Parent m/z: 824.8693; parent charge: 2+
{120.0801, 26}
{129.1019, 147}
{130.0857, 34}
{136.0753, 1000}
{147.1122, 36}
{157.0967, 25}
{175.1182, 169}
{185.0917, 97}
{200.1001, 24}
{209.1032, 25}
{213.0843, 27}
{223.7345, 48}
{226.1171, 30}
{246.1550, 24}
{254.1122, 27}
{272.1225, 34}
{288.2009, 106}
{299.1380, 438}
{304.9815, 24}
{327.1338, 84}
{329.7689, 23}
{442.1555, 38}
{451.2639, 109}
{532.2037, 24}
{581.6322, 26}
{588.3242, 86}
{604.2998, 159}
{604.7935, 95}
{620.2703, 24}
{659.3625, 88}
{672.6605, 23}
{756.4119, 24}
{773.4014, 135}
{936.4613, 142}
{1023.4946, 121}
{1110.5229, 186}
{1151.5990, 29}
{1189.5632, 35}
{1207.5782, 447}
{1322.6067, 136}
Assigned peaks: 175.1182 (y1); 288.2009 (y2); 451.2639 (y3); 588.3242 (y4); 659.3625 (y5); 773.4014 (y6); 936.4613 (y7); 1023.4946 (y8); 1110.5229 (y9); 1207.5782 (y10); 604.2998 (y10++); 1322.6067 (y11); 327.1338 (b2); 442.1555 (b3); 1189.5632 (y10-H2O); 299.1380 (a2); 157.0967 (int PS-CO); 185.0917 (int PS); 209.1032 (int AH); 213.0843 (int DP); 254.1122 (int PSS-H2O); 272.1225 (int PSS); 136.0753 (imm Y)
Assignment: YYDPSSYNAHYLR
Confidence: 99%
Modified residues: none
Calculated monoisotopic mass: 1647.7318 Da
Matched intensity: 85%
Protein: Galactosylceramide sulfotransferase (Gal3st1, Q9JHE4)
Measured neutral mass: 1647.724 Da

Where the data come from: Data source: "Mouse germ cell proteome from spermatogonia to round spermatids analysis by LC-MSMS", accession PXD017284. The sample was obtained from Mus musculus. Recorded for this sample: material: male germ cells; fraction: fraction 3. Digestion protease: trypsin. Run on Q Exactive HF, fragmented with HCD.